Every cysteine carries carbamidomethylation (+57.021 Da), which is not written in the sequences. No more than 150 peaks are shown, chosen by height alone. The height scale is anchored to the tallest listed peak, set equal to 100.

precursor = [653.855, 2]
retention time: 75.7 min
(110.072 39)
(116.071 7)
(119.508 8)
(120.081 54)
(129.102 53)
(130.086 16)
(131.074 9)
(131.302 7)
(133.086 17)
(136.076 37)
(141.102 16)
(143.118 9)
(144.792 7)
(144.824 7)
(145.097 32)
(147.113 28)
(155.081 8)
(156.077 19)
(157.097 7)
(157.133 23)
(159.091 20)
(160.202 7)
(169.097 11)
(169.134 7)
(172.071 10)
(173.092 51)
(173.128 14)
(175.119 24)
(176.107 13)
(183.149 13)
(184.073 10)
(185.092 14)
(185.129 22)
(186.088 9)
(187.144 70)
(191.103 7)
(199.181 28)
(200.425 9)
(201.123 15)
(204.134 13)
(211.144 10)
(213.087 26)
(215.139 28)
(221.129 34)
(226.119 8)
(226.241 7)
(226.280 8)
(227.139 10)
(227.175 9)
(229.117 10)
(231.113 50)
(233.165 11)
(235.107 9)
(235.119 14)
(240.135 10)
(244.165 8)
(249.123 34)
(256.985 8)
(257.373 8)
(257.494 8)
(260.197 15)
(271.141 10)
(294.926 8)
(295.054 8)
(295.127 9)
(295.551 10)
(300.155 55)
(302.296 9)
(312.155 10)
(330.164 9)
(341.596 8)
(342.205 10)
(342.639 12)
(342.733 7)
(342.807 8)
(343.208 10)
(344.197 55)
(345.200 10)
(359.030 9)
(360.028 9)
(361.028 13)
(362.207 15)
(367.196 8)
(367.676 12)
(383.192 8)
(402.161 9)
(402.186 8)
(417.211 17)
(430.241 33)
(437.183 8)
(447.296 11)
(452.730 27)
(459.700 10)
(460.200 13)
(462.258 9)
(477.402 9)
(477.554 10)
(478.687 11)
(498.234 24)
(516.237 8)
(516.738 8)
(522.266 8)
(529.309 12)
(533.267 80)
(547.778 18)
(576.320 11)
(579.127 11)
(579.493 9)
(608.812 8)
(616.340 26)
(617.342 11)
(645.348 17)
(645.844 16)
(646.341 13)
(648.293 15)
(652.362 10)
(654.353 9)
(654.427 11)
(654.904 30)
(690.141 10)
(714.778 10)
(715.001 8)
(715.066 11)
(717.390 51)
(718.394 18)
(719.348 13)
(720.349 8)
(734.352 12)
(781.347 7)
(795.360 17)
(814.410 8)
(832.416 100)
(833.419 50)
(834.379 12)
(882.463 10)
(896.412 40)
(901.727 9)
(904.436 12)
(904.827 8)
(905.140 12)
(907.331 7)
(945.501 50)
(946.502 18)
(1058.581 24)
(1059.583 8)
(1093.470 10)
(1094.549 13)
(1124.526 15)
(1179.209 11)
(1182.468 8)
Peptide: FTLIDTSVSPAR
Chance of being right: 99%
Calculated monoisotopic mass: 1305.6929 Da
Share of listed intensity explained: 28%
Cleavages seen: 8 of 11
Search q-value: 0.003
Protein: asparagine synthase (glutamine-hydrolyzing) (A0A0F7SJB0)
Position in protein: 125-136
Precursor neutral mass: 1305.695 Da
Order not fixed by the main ion series: F1-T2, S9-A11
Peak annotations: y1 = 175.12, y4 = 430.24, y5 = 529.31, y6 = 616.34, y7 = 717.39, y8 = 832.42, y9 = 945.50, y10 = 1058.58, b2 = 249.12, b3 = 362.21, y8-H2O = 814.41, b2-H2O = 231.11, b3-H2O = 344.20, a2 = 221.13, int IDT-H2O = 312.16, int IDT = 330.16, int LID = 342.21, imm F = 120.08, b3-H2O 13C = 345.20, y6 13C = 617.34, y7 13C = 718.39, y8 13C = 833.42, y9 13C = 946.50, y10 13C = 1059.58

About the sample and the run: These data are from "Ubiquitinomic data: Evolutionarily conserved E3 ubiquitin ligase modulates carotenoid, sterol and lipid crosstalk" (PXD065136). Sample origin: Phaffia rhodozyma. Conditions of this sample: strain: CBS 6938; genotype: wild type; material: cells; time: 12 h culture; extract: K-ε-GG ubiquitin remnant peptide enrichment. The proteins were cleaved with trypsin. Acquired on Q Exactive HF-X with HCD.